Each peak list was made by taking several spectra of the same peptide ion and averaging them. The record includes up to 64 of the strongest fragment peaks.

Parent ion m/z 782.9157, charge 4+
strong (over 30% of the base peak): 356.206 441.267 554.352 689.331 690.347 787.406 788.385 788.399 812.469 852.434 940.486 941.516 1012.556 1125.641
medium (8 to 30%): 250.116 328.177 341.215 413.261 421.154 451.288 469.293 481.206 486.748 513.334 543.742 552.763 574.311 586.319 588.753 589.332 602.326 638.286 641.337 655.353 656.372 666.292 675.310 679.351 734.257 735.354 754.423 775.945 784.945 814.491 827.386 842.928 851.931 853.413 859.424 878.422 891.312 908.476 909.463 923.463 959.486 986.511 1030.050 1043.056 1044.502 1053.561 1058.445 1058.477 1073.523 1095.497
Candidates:
1) EIILSTN[Deamidated]SGQIGVLPNHAPINTAVDMGPLR [75%]
2) EIILSTNSGQ[Deamidated]IGVLPNHAPINTAVDMGPLR [15%]
Protein: ATP synthase epsilon chain, chloroplastic (atpE, P00835)
Location: 21-50
Organism: Zea mays
Explained peaks for the leading candidate: 787.41 = y7 | 788.40 = y7 iso1 | 852.43 = y16++ iso1 | 356.21 = b3 | 986.51 = y19++ | 1044.50 = b10 | 859.42 = b8 | 908.48 = y17++ | 851.93 = y16++ | 451.29 = b4-H2O | 959.49 = y9 | 842.93 = y16-H2O++ | 1043.06 = y20++ | 469.29 = b4 | 923.46 = b18++ | 1073.52 = y10

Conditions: The sample was taken from Zea mays. The spectra were recorded with CID fragmentation.